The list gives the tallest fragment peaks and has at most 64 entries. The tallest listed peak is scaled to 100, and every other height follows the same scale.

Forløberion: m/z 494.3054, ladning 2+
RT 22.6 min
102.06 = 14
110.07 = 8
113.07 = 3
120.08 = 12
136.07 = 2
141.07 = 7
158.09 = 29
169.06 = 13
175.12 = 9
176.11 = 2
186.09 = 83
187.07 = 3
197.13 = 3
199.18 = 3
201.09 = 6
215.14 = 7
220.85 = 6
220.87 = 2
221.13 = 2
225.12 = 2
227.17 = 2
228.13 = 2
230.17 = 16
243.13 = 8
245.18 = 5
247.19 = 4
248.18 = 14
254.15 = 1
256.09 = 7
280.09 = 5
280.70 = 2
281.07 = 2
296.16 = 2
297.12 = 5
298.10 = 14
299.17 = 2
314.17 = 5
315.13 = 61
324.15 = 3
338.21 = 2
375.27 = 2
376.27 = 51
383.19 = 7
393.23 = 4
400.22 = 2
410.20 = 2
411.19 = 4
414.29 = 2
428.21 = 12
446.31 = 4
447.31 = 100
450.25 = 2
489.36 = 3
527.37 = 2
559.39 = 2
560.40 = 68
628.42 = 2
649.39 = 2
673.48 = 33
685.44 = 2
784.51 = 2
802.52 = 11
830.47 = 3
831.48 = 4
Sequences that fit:
#1 NAELLAK[+229.1629], 99%
Mods: a TMT 6/10/11-plex tag on K7
Formula: C41[13C]4H79N10[15N]O13
Bonds covered: 5 of 6
Residues the ladder does not order: N1-A2
Marked peaks:
imm(E): 102.06
a2: 158.09
b2-NH3: 169.06
b2: 186.09
LL-CO internal: 199.18
AE internal: 201.09
EL-CO internal: 215.14
EL-H2O internal: 225.12
LL internal: 227.17
cleaved tag: 230.17
EL internal: 243.13
AEL-H2O internal: 296.16
b3-H2O: 297.12
b3-NH3: 298.10
AEL internal: 314.17
b3: 315.13
y1: 376.27
a4: 400.22
b4-H2O: 410.20
b4-NH3: 411.19
b4: 428.21
y2: 447.31
y3: 560.40
y4: 673.48
y5-H2O: 784.51
y5: 802.52

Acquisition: Species of origin: Oceanidesulfovibrio marinus. Recorded for this sample: run type: fraction series; strain: CS1; material: cells. enzyme=trypsin. Peptides were fragmented with HCD and the spectra were recorded on Q Exactive Plus.